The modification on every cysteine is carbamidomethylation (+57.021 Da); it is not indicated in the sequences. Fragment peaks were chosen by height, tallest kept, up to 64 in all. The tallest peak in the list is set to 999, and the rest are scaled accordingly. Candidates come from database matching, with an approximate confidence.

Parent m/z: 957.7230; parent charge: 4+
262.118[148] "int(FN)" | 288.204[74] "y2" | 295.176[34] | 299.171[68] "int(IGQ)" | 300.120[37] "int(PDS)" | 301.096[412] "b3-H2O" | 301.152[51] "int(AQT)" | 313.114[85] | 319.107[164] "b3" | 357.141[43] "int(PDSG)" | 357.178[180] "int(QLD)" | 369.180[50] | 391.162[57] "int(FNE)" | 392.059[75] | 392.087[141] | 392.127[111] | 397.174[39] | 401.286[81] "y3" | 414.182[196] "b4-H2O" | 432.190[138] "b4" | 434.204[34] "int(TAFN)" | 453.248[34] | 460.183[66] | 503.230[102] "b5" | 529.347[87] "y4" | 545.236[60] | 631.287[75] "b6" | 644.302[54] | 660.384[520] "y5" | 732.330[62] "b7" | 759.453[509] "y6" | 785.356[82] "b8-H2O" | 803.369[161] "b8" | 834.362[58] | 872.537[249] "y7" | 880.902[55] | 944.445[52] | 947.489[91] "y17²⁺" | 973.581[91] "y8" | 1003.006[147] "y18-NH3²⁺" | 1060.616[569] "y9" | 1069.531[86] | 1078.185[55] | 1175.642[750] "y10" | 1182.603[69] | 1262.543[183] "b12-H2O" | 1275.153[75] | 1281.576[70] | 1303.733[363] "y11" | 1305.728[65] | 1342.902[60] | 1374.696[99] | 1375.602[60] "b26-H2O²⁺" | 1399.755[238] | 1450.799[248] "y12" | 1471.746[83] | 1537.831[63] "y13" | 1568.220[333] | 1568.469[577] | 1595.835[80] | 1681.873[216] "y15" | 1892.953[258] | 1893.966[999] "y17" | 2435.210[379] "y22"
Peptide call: ACSIAQTAFNESIGQLDQPDSGSFKDSTLVMQLLR (confident)
Modifications: only the fixed ones
Chemical formula: C163H263N45O57S2
Monoisotopic mass: 3826.8506 Da
Matched intensity: 72%
Bonds covered: 21 of 34
Protein: 14-3-3 protein, putative (G4LWW0)
Species: Schistosoma mansoni
Precursor neutral mass: 3826.863 Da

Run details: Organism of origin: Schistosoma mansoni. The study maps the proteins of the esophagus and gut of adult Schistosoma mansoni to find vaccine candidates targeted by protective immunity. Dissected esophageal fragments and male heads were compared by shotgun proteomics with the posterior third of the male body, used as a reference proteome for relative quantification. The sample: material: esophageal fragment; time: adult, 45 days after mouse infection. Cleavage enzyme: trypsin.